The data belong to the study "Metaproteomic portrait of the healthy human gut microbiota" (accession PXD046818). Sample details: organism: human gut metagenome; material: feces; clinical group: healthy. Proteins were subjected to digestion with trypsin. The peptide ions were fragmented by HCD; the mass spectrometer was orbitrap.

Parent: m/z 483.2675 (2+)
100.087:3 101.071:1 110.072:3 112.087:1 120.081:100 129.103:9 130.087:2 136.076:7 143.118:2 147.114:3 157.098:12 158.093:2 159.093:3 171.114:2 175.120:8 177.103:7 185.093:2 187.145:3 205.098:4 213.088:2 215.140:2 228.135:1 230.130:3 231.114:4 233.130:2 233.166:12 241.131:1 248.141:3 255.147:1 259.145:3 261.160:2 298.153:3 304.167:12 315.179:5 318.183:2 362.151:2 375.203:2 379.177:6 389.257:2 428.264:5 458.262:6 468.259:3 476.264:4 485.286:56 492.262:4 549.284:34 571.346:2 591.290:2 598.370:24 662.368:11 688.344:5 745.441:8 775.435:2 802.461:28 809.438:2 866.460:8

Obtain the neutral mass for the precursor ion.
964.520 Da, where the mass equals 2 times (m/z − 1.00728).

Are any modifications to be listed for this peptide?
Modified: yes (oxidation on M8).

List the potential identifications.
VGFIGLGM[Oxidation]R
Posterior probability: 99%

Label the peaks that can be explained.
175.120 -> y1, 379.177 -> y3, 492.262 -> y4, 549.284 -> y5, 662.368 -> y6, 809.438 -> y7, 866.460 -> y8, 157.098 -> b2, 304.167 -> b3, 158.093 -> y1-NH3, 315.179 -> y3-CH4SO, 362.151 -> y3-NH3, 428.264 -> y4-CH4SO, 485.286 -> y5-CH4SO, 598.370 -> y6-CH4SO, 745.441 -> y7-CH4SO, 802.461 -> y8-CH4SO, 129.103 -> a2, 143.118 -> internal IG-CO, 171.114 -> internal IG, 177.103 -> internal GF-CO, 205.098 -> internal GF, 228.135 -> internal GLG, 233.166 -> internal FI-CO, 261.160 -> internal FI, 318.183 -> internal GFI, 375.203 -> internal GFIG, 112.087 -> immonium R-NH3, 120.081 -> immonium F

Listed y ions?
y1, y3, y4, y5, y6, y7 and y8.

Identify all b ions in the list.
b2 and b3.